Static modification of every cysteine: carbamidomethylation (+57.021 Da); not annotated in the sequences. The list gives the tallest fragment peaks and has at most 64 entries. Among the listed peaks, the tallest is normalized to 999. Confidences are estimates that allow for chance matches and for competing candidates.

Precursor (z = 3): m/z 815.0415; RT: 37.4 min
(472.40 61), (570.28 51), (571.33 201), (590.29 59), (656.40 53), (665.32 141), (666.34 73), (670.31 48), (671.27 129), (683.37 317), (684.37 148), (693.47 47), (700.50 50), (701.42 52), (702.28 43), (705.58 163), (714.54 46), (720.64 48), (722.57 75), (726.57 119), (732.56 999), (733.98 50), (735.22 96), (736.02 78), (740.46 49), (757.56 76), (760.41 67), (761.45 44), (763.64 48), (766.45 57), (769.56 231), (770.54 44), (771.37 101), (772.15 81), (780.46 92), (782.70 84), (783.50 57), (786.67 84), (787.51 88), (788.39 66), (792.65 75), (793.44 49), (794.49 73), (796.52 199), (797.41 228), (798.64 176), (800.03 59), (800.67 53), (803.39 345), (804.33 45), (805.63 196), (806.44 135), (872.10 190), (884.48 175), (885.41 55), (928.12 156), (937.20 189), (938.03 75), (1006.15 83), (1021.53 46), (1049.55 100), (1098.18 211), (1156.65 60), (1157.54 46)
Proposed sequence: FTPSHMFWNCNHPTDVPSIR
Probability correct: 99%
Other possibilities: none
Calculated mass: 2442.0998 Da | Precursor error: +1.2 ppm | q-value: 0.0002 | Precursor neutral mass: 2442.103 Da | Order not fixed by the main ion series: F1-T2, F7-W8, N9-N11, T14-D15, P17-R20
Marked peaks:
(472.40 61) y4, (570.28 51) b5, (571.33 201) y5, (590.29 59) unassigned, (656.40 53) unassigned, (665.32 141) unassigned, (666.34 73) unassigned, (670.31 48) unassigned, (671.27 129) y16+++, (683.37 317) b6-H2O, (684.37 148) b6-H2O isotope, (693.47 47) unassigned, (700.50 50) unassigned, (701.42 52) b6, (702.28 43) unassigned, (705.58 163) y12++, (714.54 46) unassigned, (720.64 48) unassigned, (722.57 75) unassigned, (726.57 119) unassigned, (732.56 999) y18+++, (733.98 50) unassigned, (735.22 96) unassigned, (736.02 78) unassigned, (740.46 49) unassigned, (757.56 76) unassigned, (760.41 67) unassigned, (761.45 44) unassigned, (763.64 48) unassigned, (766.45 57) unassigned, (769.56 231) unassigned, (770.54 44) unassigned, (771.37 101) b12-H2O++, (772.15 81) unassigned, (780.46 92) b12++, (782.70 84) unassigned, (783.50 57) unassigned, (786.67 84) unassigned, (787.51 88) y7, (788.39 66) unassigned, (792.65 75) unassigned, (793.44 49) unassigned, (794.49 73) unassigned, (796.52 199) unassigned, (797.41 228) unassigned, (798.64 176) unassigned, (800.03 59) unassigned, (800.67 53) unassigned, (803.39 345) unassigned, (804.33 45) unassigned, (805.63 196) unassigned, (806.44 135) unassigned, (872.10 190) y14++, (884.48 175) y8, (885.41 55) y8 isotope, (928.12 156) unassigned, (937.20 189) b15++ or y15++, (938.03 75) unassigned, (1006.15 83) y16++, (1021.53 46) y9, (1049.55 100) y17++, (1098.18 211) y18++, (1156.65 60) unassigned, (1157.54 46) unassigned

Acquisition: The sample: run type: standard; material: synthetic tryptic peptide pool. Acquisition: CID on Orbitrap Fusion ETD. Fragment masses are of low resolution, good to about 0.5 m/z. Material: synthetic peptides.